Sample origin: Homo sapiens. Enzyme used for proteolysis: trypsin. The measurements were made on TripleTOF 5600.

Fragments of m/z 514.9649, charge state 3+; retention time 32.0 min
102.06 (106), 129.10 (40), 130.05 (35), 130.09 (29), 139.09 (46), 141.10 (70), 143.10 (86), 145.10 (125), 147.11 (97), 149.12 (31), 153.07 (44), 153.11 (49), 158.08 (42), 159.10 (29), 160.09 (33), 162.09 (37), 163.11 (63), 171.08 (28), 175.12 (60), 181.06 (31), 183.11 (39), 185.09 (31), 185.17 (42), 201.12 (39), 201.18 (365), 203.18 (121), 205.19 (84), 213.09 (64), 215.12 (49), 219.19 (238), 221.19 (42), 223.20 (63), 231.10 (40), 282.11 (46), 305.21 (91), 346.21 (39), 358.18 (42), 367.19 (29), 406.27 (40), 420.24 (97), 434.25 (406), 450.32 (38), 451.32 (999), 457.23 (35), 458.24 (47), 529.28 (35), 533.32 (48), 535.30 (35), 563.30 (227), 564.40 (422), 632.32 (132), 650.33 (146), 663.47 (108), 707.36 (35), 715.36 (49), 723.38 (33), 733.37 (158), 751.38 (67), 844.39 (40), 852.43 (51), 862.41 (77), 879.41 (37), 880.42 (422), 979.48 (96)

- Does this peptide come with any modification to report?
  Yes. Modification(s): an iTRAQ 8-plex tag on the N-terminus and an iTRAQ 8-plex tag on K8.

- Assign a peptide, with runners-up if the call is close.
  [iTRAQ8plex]-EESTEVLK[iTRAQ8plex] (confident, 99%)

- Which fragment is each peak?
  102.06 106 unassigned
129.10 40 unassigned
130.05 35 unassigned
130.09 29 unassigned
139.09 46 unassigned
141.10 70 unassigned
143.10 86 unassigned
145.10 125 unassigned
147.11 97 unassigned
149.12 31 unassigned
153.07 44 unassigned
153.11 49 unassigned
158.08 42 unassigned
159.10 29 unassigned
160.09 33 unassigned
162.09 37 unassigned
163.11 63 unassigned
171.08 28 unassigned
175.12 60 unassigned
181.06 31 unassigned
183.11 39 unassigned
185.09 31 unassigned
185.17 42 unassigned
201.12 39 unassigned
201.18 365 unassigned
203.18 121 unassigned
205.19 84 unassigned
213.09 64 TE-H2O internal
215.12 49 unassigned
219.19 238 unassigned
221.19 42 unassigned
223.20 63 unassigned
231.10 40 TE internal
282.11 46 unassigned
305.21 91 cleaved tag
346.21 39 unassigned
358.18 42 unassigned
367.19 29 unassigned
406.27 40 unassigned
420.24 97 unassigned
434.25 406 b1
450.32 38 unassigned
451.32 999 y1
457.23 35 unassigned
458.24 47 unassigned
529.28 35 unassigned
533.32 48 unassigned
535.30 35 a2
563.30 227 b2
564.40 422 y2
632.32 132 b3-H2O
650.33 146 b3
663.47 108 y3
707.36 35 unassigned
715.36 49 unassigned
723.38 33 unassigned
733.37 158 b4-H2O
751.38 67 unassigned
844.39 40 unassigned
852.43 51 a5
862.41 77 b5-H2O
879.41 37 unassigned
880.42 422 b5
979.48 96 b6

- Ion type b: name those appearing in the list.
  b1, b2, b3, b5 and b6.